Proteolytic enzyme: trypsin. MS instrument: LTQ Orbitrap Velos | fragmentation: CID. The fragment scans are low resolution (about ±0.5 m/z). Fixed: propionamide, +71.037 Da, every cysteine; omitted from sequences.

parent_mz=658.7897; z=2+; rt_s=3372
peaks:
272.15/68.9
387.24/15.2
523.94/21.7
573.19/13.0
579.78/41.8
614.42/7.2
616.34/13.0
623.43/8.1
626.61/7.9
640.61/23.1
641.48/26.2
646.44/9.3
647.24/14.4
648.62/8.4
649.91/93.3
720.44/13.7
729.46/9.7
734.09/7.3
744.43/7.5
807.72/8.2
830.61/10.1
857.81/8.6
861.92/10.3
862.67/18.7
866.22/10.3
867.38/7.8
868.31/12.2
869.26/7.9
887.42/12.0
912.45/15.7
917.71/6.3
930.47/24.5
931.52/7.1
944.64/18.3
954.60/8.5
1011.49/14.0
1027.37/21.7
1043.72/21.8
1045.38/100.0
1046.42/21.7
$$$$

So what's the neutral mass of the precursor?
1315.565 Da, obtained as 2 × (m/z − 1.00728).

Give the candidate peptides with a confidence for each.
ASFGSM[Oxidation]FWDPR
How sure: very strong, 99%

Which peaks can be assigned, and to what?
[(272.15, "y2"), (387.24, "y3"), (573.19, "y4"), (579.78, "y9++"), (614.42, "y10-H2O++"), (623.43, "y10++"), (649.91, "precursor-H2O++"), (720.44, "y5"), (744.43, "b7"), (912.45, "b8-H2O"), (930.47, "b8"), (931.52, "b8 iso1"), (954.60, "y7"), (1011.49, "y8"), (1027.37, "b9-H2O"), (1045.38, "b9"), (1046.42, "b9 iso1")]